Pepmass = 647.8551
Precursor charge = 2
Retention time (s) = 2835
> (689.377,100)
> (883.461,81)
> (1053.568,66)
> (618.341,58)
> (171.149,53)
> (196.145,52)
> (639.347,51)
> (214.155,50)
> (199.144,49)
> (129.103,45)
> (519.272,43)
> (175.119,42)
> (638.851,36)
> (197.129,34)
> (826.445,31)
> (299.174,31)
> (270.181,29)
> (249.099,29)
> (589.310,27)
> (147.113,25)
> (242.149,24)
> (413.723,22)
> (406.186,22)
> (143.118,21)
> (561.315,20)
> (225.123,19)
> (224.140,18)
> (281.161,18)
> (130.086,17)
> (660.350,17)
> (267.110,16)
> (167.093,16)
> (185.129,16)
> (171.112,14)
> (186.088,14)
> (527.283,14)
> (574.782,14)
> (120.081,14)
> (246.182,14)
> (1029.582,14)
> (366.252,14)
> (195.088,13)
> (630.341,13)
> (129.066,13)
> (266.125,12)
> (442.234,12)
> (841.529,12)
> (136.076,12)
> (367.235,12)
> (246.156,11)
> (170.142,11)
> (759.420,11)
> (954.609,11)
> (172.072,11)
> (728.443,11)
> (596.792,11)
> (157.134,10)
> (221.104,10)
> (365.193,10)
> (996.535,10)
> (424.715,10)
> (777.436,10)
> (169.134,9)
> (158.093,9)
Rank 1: QLGLGHAVLC[+57.0215]AR
Chance of being right: 0.99
Other candidates: nothing close
Modified residues: carbamidomethylation on C10; Molecular formula: C55H95N19O15S; Precursor mass error: -1.5 ppm; Cleavages seen: 10 of 11; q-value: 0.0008; Measured neutral mass: 1293.696 Da
Marked peaks: 143.118 (internal LG-CO), 158.093 (y1-NH3), 167.093 (internal GH-CO), 171.112 (internal LG), 175.119 (y1), 195.088 (internal GH), 214.155 (a2), 224.140 (b2-H2O), 225.123 (b2-NH3), 242.149 (b2), 246.156 (y2), 266.125 (internal GHA), 281.161 (b3-H2O), 299.174 (b3), 365.193 (internal GLGH), 406.186 (y3), 413.723 (y7++), 442.234 (y8++), 519.272 (y4), 527.283 (y10++), 589.310 (b6-NH3), 618.341 (y5), 638.851 (precursor-H2O++), 639.347 (precursor-NH3++), 660.350 (b7-NH3), 689.377 (y6), 759.420 (b8-NH3), 826.445 (y7), 883.461 (y8), 996.535 (y9), 1053.568 (y10)

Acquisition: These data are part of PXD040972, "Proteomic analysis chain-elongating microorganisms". Recorded for this sample: organism: Clostridium kluyveri-dominated enrichment culture; material: cell pellet; medium: mineral medium. Digest: trypsin. The instrument in this experiment was Q Exactive; ions were fragmented by HCD.